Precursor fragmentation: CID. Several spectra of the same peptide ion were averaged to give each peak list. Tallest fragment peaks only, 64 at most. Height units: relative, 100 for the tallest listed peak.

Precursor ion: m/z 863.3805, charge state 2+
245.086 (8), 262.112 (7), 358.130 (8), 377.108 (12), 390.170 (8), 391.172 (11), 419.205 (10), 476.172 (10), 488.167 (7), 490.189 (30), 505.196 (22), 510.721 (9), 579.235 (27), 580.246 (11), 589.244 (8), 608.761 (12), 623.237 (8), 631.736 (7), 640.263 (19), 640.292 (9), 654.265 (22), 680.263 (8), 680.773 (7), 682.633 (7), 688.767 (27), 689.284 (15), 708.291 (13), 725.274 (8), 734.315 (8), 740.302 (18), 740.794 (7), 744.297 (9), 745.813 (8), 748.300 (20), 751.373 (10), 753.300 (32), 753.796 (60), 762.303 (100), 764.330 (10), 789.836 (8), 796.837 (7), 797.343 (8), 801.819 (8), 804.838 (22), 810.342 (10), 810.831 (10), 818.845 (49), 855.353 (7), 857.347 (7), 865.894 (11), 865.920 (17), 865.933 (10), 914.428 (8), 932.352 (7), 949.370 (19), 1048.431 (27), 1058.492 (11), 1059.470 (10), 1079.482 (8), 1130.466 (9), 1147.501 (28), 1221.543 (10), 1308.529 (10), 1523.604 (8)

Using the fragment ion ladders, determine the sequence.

For the precursor at m/z 863.3805 in charge state 2+, the neutral mass is 1724.746 Da.

y series (read from the C-terminus; start 19.018, water plus a proton):
y ion 419.205: +400.187 = an unread stretch
y ion 579.235: +160.030 = a gap that could be C + G
y ion 914.428: +335.193 = an unread stretch
y ion 1058.492: +144.064 = a gap that could be G + S
y ion 1221.543: +163.051 = Y
Final y -> MH+: 504.21 = an unread stretch

b-ion series, N-terminus onward, starting at 1.007 (a proton):
b2 262.112: +261.105 = a gap that could be F + N
b3 390.170: +128.058 = Q
b4 505.196: +115.026 = D
b6 725.274: +220.078 = a gap that could be G + Y
b8 949.370: +224.096 = a gap that could be H + S
b9 1048.431: +99.061 = V
b10 1147.501: +99.070 = V
b ion 1523.604: +376.103 = an unread stretch
Remaining mass between the last b ion and MH+ - H2O: 184.14 = a gap that could be A + L/I

Between the cleavages of b 725.274 and y 1058.492, by the precursor mass: 57.00 = G
Between the cleavages of b 725.274 and y 914.428, by the precursor mass: 87.06 = S
Between the cleavages of b 949.370 and y 914.428, by the precursor mass: 137.04 = H
Between the cleavages of b 1523.604 and y 419.205, by the precursor mass: 216.05 = an unread stretch

From these steps alone: [261.105 Da]QDYGSHVV[160.030 Da][216.05 Da][184.14 Da].

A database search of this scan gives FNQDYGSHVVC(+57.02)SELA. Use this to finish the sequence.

261.105: FN, 261.111 by calculation
160.030: C(+57.02), 160.031 by calculation
216.05: SE, 216.075 by calculation
184.14: LA, 184.121 by calculation
The peptide's calculated mass is 1724.746 Da.

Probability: 0.99
Ions assigned:
m/z 762.303: b13^2
m/z 753.796: b13-NH3^2
m/z 818.845: b14^2
m/z 753.300: b13-H2O^2
m/z 490.189: internal C(+57.02)SEL
m/z 1147.501: b10
m/z 1048.431: b9
m/z 579.235: y5
m/z 688.767: b12-H2O^2
m/z 505.196: b4
m/z 654.265: b11^2
m/z 949.370: b8
m/z 377.108: internal C(+57.02)SE
m/z 580.246: y5+i
m/z 1058.492: y10
m/z 476.172: internal VC(+57.02)SE
m/z 419.205: y4
m/z 810.342: b14-NH3^2
m/z 1221.543: y11
m/z 810.831: b14-NH3^2+i
m/z 1130.466: b10-NH3
m/z 1523.604: b13
m/z 914.428: y8
m/z 725.274: b6
m/z 390.170: b3
m/z 358.130: internal NQD
m/z 245.086: b2-NH3
m/z 789.836: y14^2
m/z 932.352: b8-NH3
m/z 262.112: b2
m/z 488.167: b4-NH3